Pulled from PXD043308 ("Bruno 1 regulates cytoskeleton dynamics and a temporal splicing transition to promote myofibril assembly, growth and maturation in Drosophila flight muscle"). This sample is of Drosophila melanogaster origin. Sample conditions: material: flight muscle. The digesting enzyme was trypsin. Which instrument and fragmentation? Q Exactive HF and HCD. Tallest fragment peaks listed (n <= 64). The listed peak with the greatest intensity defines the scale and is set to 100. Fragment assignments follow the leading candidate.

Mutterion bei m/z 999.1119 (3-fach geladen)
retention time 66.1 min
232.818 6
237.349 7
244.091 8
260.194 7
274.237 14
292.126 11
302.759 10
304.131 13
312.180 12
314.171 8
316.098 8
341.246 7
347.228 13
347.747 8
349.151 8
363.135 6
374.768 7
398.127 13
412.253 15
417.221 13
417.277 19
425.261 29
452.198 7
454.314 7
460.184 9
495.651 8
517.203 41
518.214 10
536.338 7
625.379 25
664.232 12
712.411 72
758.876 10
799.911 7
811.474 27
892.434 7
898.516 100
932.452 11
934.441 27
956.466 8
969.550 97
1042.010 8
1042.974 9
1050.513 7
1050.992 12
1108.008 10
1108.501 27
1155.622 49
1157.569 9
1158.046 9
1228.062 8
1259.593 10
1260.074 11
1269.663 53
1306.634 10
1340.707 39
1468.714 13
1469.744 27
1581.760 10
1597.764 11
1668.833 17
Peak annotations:
898.516  y_8
969.550  y_9
712.411  y_6
1269.663  y_11
1155.622  y_10
517.203  b_5-H2O
1340.707  y_12
425.261  y_3
811.474  y_7
1469.744  y_13
1108.501  y_20 2+ M+1
625.379  y_5
304.131  internal GM(ox)V
312.180  y_2
664.232  b_6-H2O
1259.593  y_23 2+
1108.008  y_20 2+
460.184  b_4-H2O
1157.569  y_21 2+
349.151  internal GYQ
1050.513  y_19 2+
Hits: {"EGYQGM(ox)VDGGDC(cam)IQEANWASVSSIIHR": "99%"}
Modified residues: oxidation on M6 and carbamidomethylation on C12
Elemental formula: C125H191N37O45S2
Theoretical neutral mass: 2994.3236 Da
Precursor error: -3.3 ppm
Explained intensity: 62%
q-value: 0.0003